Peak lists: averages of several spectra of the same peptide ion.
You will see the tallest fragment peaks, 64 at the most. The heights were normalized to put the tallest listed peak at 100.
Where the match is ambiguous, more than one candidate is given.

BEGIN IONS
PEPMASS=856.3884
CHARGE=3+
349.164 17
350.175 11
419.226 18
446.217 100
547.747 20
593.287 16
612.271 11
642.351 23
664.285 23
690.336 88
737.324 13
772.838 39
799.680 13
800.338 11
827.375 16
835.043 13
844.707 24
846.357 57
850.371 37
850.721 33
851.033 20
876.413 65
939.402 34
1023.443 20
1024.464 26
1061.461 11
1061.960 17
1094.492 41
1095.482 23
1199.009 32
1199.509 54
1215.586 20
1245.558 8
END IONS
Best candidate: AVTFVDNHDTGSTQAM[+15.9949]WPFPSDK
Conf.: probable
Modifications: oxidation on M16 | Calculated mass: 2566.1435 Da | Cleavages seen: 9 of 22
Assigned peaks:
- 349.164: y3
- 446.217: y4
- 593.287: y5
- 690.336: y6
- 876.413: y7
- 1023.443: y8
- 1094.492: y9
- 547.747: y9^2+
- 1199.009: y21^2+
- 799.680: y21^3+
- 419.226: b4
- 737.324: b14^2+
- 772.838: b15^2+
- 846.357: b16^2+
- 939.402: b17^2+
- 1061.461: b19^2+
- 664.285: b13-H2O^2+
- 835.043: precursor-CH4SO^3+
- 850.371: precursor-H2O^3+
- 1061.960: b19^2+ 13C
- 1095.482: y9 13C
- 1199.509: y21^2+ 13C

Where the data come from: Sample source (organism): Zea mays. Acquired with CID fragmentation.